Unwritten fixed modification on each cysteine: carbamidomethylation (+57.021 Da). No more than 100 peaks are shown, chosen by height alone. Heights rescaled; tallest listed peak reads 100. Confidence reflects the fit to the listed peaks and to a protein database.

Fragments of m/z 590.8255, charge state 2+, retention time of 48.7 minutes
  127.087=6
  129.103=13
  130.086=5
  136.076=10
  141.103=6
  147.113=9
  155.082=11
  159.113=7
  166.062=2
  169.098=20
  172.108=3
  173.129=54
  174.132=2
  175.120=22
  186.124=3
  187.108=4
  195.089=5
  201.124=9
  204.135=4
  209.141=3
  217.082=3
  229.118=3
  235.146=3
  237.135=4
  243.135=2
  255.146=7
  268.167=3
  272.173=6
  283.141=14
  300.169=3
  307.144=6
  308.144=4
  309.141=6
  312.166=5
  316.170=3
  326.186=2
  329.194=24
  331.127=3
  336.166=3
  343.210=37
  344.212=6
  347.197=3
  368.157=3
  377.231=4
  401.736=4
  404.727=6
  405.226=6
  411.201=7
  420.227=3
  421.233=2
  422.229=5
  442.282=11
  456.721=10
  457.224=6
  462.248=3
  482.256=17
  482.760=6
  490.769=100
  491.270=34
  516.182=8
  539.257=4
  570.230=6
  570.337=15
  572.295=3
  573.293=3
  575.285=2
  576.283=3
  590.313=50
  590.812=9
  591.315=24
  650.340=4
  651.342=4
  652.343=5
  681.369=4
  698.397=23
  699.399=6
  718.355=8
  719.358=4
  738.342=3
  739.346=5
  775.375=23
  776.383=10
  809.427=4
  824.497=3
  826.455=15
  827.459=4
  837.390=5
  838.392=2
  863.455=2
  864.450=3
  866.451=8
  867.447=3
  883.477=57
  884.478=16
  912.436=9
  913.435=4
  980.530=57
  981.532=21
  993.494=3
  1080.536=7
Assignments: 175.120 = y1, 272.173 = y2, 329.194 = y3, 442.282 = y4, 570.337 = y5, 698.397 = y6, 826.455 = y7, 883.477 = y8, 980.530 = y9, 490.769 = y9++, 201.124 = b2, 255.146 = y2-NH3, 312.166 = y3-NH3, 681.369 = y6-NH3, 809.427 = y7-NH3, 866.451 = y8-NH3, 482.256 = y9-NH3++, 173.129 = a2, 127.087 = PG-CO internal, 155.082 = PG internal, 268.167 = LPG internal, 283.141 = PGQ internal, 411.201 = PGQQ internal, 539.257 = PGQQQ internal, 652.343 = PGQQQL internal, 174.132 = a2 M+1, 482.760 = y9-NH3++ M+1, 491.270 = y9++ M+1, 699.399 = y6 M+1, 827.459 = y7 M+1, 867.447 = y8-NH3 M+1, 884.478 = y8 M+1, 981.532 = y9 M+1
First choice: SLPGQQQLGPR (almost certain, 99%)
Calculated monoisotopic mass: 1179.6360 Da
Precursor mass error: +0.4 ppm
Matched intensity: 57%
Bonds covered: 9 of 10
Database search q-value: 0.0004
Precursor neutral mass: 1179.636 Da

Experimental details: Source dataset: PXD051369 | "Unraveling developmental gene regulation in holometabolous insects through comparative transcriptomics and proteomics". Organism: Bombyx mori. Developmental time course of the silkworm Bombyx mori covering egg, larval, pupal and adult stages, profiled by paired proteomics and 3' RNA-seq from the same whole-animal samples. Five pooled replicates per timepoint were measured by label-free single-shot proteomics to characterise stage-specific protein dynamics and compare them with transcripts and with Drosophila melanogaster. Recorded for this sample: material: whole animal; time: pupa, day 3 post-pupation; stage: pupa. The protease used was trypsin. Mass spectrometer Orbitrap Exploris 480, fragmentation HCD.